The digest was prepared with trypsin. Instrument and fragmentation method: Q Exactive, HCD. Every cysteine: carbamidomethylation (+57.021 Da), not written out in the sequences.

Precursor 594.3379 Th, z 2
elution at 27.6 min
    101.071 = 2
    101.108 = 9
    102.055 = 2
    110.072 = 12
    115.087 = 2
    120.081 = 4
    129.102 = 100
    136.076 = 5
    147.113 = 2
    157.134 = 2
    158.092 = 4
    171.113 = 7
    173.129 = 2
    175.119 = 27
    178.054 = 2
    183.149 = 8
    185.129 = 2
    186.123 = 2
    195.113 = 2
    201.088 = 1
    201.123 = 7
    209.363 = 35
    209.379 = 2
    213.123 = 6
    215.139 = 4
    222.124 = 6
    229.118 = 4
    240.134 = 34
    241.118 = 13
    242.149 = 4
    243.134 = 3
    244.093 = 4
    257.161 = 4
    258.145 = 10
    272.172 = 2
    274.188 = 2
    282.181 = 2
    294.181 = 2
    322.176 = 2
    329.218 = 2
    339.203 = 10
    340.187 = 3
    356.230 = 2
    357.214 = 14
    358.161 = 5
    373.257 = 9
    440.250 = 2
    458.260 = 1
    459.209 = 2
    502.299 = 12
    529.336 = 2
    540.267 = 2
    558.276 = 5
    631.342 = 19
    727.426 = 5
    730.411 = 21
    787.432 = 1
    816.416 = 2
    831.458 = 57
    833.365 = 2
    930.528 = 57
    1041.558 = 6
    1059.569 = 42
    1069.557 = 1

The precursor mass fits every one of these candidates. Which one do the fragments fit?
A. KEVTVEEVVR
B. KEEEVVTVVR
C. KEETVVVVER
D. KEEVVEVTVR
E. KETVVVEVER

Selected: A, KEVTVEEVVR.

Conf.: 99%
Assignments: 101.108 a1, 102.055 Imm-E, 158.092 y1-NH3, 173.129 internal VT-CO, 175.119 y1, 201.123 internal VT, 229.118 internal EV, 240.134 b2-H2O, 241.118 b2-NH3, 257.161 y2-NH3, 258.145 b2, 274.188 y2, 329.218 a3, 339.203 b3-H2O, 340.187 b3-NH3, 356.230 y3-NH3, 357.214 b3, 358.161 internal VEE, 373.257 y3, 440.250 b4-H2O, 458.260 b4, 459.209 internal TVEE, 502.299 y4, 631.342 y5, 730.411 y6, 831.458 y7, 930.528 y8, 1041.558 y9-H2O, 1059.569 y9